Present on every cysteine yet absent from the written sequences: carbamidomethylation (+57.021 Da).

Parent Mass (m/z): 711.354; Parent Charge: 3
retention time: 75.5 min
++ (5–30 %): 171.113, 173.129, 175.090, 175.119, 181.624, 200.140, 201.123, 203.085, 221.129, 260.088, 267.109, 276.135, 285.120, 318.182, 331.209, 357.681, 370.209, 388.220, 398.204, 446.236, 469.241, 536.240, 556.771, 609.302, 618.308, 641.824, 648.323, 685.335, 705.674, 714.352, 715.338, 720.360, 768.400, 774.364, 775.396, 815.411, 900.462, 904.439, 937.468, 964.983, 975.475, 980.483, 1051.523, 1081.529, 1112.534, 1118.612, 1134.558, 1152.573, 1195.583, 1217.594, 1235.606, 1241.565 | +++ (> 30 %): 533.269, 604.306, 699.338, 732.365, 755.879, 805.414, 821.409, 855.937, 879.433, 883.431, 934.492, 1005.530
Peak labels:
y_1 175.119
y_3 331.209
y_4 446.236
y_5 533.269
y_6 604.306
y_7 732.365
y_8 879.433
y_10 1081.529
b_2 171.113
b_7 768.400
b_8 883.431
b_9 980.483
b_10 1051.523
b_11 1152.573
y_7-H2O 714.352
y_7-NH3 715.338
y_7-H2O 2+ 357.681
b_11-H2O 1134.558
b_12-H2O 1235.606
b_12-H2O 2+ 618.308
prec-NH3 3+ 705.674
ID: AVVDVHFDPATTFQASDVGR (prob. 99%)
Mods: none | Chemical formula: C94H142N26O31 | Calculated monoisotopic mass: 2131.0334 Da | Bonds covered: 13 of 19 | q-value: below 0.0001 | Observed mass: 2131.040 Da | Stretches of unproven order: A1-V2, V3-F7, V18-G19
Probable co-eluting peptide: DGSYTVIDGLHAEASDDLVR [z=3] - b_3 260.088, y_7 775.396, y_8 904.439, y_9 975.475, y_10 1112.534

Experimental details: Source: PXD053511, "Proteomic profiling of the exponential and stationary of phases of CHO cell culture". Organism(s): Cricetulus griseus. Sample conditions: strain: CHO-K1GS (non-antibody producing); material: cell pellet; medium: CD FortiCHO with 4 mM L-glutamine; treatment: cycloheximide before harvest; dose: 100 µg/ml for 5 min; time: 96 h (exponential phase). The protein sample was treated with trypsin for digestion. MS/MS on Orbitrap Eclipse, fragmentation by HCD.